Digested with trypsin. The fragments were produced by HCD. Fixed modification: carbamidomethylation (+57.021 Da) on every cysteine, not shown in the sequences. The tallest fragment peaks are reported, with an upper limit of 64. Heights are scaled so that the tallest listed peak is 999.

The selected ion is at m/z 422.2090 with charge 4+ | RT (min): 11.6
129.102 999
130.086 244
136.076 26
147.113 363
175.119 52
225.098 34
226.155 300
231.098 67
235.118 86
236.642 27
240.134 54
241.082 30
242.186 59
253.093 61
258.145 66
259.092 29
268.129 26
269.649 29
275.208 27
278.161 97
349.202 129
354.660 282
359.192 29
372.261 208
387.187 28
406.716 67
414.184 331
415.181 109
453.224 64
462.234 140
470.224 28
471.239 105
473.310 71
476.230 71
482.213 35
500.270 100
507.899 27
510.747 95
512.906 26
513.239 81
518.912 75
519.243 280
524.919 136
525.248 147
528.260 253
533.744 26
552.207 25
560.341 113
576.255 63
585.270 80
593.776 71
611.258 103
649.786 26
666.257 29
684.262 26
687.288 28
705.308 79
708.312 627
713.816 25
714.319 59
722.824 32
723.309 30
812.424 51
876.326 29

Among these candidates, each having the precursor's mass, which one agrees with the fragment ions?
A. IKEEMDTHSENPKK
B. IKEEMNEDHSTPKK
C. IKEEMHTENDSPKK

B, peptide IKEEMNEDHSTPKK. Matched b and y ions per candidate: 10 for A, 16 for B and 10 for C.

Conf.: confident
Assignments: 129.102 [y1-H2O] | 147.113 [y1] | 528.260 [y9²⁺] | 130.086 [y1-NH3] | 372.261 [y3] | 525.248 [y13³⁺ isotope] | 462.234 [y8-H2O²⁺] | 524.919 [y13³⁺] | 349.202 [y6²⁺] | 560.341 [y5] | 471.239 [y8²⁺] | 500.270 [b4] | 585.270 [y10-NH3²⁺] | 473.310 [y4] | 593.776 [y10²⁺] | 406.716 [y7²⁺] | 714.319 [y12-NH3²⁺] | 242.186 [b2] | 812.424 [y7] | 482.213 [y12³⁺] | 722.824 [y12²⁺] | 387.187 [internal KEE] | 275.208 [y2] | 649.786 [y11-NH3²⁺] | 713.816 [y12-H2O²⁺]